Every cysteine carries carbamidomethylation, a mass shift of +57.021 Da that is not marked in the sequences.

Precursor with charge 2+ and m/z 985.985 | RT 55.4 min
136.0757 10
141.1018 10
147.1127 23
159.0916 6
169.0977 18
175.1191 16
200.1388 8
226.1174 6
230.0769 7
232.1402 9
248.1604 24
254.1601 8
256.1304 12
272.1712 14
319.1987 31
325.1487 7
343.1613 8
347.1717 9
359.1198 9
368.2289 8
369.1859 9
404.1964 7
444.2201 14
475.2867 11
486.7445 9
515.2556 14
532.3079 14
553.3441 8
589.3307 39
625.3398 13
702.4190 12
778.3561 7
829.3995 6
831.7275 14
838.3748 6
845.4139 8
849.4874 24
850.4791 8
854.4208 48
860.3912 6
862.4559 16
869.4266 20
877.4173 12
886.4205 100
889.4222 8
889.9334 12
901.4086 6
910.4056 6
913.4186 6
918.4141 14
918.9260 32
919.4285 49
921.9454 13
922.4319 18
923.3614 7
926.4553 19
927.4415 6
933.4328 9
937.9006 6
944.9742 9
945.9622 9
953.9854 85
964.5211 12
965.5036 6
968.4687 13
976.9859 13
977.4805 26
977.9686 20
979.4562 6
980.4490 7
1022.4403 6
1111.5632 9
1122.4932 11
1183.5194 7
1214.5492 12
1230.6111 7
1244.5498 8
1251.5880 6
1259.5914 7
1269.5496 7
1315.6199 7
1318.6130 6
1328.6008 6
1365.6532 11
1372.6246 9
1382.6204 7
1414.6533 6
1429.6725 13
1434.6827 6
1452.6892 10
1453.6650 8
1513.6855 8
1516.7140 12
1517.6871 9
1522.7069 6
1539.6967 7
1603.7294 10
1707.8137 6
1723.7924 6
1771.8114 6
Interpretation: KAPASSGGGM(ox)FDFLGGGVATK
Assignment confidence: very strong
Other possibilities: none in contention
Molecular formula: C86H135N23O28S | Theoretical neutral mass: 1969.9568 Da | Intensity explained: 48% | Cleavages seen: 16 of 20 | Protein match: ZNF598/HEL2 PAH domain-containing protein (Esi_0638_0005, D7G5E7) | Taxon: Ectocarpus siliculosus | Observed mass: 1969.955 Da
Fragment ions: 147.1127 y1, 200.1388 b2, 248.1604 y2, 256.1304 internal PAS, 319.1987 y3, 343.1613 internal PASS, 368.2289 b4, 475.2867 y5, 532.3079 y6, 589.3307 y7, 702.4190 y8, 849.4874 y9, 854.4208 y19-CH4SO(2+), 860.3912 b10, 877.4173 y19-H2O(2+), 886.4205 y19(2+), 889.9334 y20-CH4SO(2+), 913.4186 y20-NH3(2+), 921.9454 y20(2+), 953.9854 precursor-CH4SO(2+), 964.5211 y10, 976.9859 precursor-H2O(2+), 977.4805 precursor-NH3(2+), 1111.5632 y11, 1122.4932 b12, 1269.5496 b13, 1315.6199 y13, 1382.6204 b14, 1429.6725 y15, 1516.7140 y16, 1603.7294 y17, 1723.7924 b19, 1771.8114 y19

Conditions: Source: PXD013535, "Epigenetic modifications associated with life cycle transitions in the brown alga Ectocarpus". Derived from Ectocarpus siliculosus. Digested with trypsin. Acquired on Q Exactive HF-X with HCD.